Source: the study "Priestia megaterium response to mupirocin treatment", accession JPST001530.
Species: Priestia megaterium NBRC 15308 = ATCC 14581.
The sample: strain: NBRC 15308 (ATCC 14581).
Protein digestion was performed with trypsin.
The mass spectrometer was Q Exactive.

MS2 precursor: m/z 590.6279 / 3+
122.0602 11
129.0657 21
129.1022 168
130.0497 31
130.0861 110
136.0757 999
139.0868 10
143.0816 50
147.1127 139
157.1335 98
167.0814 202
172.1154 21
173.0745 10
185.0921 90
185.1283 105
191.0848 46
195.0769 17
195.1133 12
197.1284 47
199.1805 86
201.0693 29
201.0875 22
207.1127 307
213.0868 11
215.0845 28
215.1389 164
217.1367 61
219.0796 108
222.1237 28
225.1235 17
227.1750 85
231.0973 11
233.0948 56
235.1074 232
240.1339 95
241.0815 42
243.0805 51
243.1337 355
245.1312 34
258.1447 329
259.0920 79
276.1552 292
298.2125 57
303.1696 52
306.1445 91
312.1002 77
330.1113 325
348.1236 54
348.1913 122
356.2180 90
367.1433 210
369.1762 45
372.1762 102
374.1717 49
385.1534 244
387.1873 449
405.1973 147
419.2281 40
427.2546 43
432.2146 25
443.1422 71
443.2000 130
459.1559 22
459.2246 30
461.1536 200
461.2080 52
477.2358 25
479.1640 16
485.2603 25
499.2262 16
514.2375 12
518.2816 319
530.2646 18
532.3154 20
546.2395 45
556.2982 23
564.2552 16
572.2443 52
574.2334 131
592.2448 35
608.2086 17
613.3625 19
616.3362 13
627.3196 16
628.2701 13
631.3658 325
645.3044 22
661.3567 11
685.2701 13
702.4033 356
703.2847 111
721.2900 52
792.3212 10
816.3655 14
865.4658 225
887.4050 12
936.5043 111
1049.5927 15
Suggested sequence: EMSMIEIAYALLEEK
Posterior probability: 99%
Could also be: nothing close
Precursor error: -0.5 ppm | Matched intensity: 80% | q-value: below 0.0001 | From protein: Probable DNA-directed RNA polymerase subunit delta (rpoE, A0A0B6AMA4) | Protein's organism: Priestia megaterium | Neutral mass: 1768.862 Da | Residues whose order the peaks leave open: E1-S3
Peak annotations:
m/z 129.1022: y1-H2O
m/z 130.0861: y1-NH3
m/z 136.0757: Y immonium
m/z 147.1127: y1
m/z 157.1335: int(IA-CO)
m/z 185.1283: int(IA)
m/z 191.0848: int(MS-CO)
m/z 199.1805: int(LL-CO)
m/z 201.0693: int(MS-H2O)
m/z 207.1127: int(AY-CO)
m/z 215.1389: int(IE-CO)
m/z 217.1367: int(MI-CO)
m/z 219.0796: int(MS)
m/z 225.1235: int(IE-H2O)
m/z 227.1750: int(LL)
m/z 231.0973: int(EE-CO)
m/z 233.0948: a2
m/z 235.1074: int(AY)
m/z 241.0815: int(EE-H2O)
m/z 243.0805: b2-H2O
m/z 243.1337: int(IE)
m/z 245.1312: int(MI)
m/z 258.1447: y2-H2O
m/z 259.0920: int(EE)
m/z 276.1552: y2
m/z 298.2125: int(ALL)
m/z 306.1445: int(AYA)
m/z 330.1113: b3-H2O
m/z 348.1236: b3
m/z 348.1913: int(IAY)
m/z 356.2180: int(IEI)
m/z 372.1762: int(LEE)
m/z 374.1717: int(MIE)
m/z 387.1873: y3-H2O
m/z 405.1973: y3
m/z 419.2281: int(IAYA)
m/z 427.2546: int(IEIA)
m/z 461.1536: b4-H2O
m/z 461.2080: int(SMIE)
m/z 477.2358: int(EIAY)
m/z 479.1640: b4
m/z 485.2603: int(LLEE)
m/z 518.2816: y4
m/z 564.2552: a5
m/z 574.2334: b5-H2O
m/z 592.2448: b5
m/z 631.3658: y5
m/z 702.4033: y6
m/z 703.2847: b6-H2O
m/z 721.2900: b6
m/z 816.3655: b7-H2O
m/z 865.4658: y7
m/z 887.4050: b8-H2O
m/z 936.5043: y8
m/z 1049.5927: y9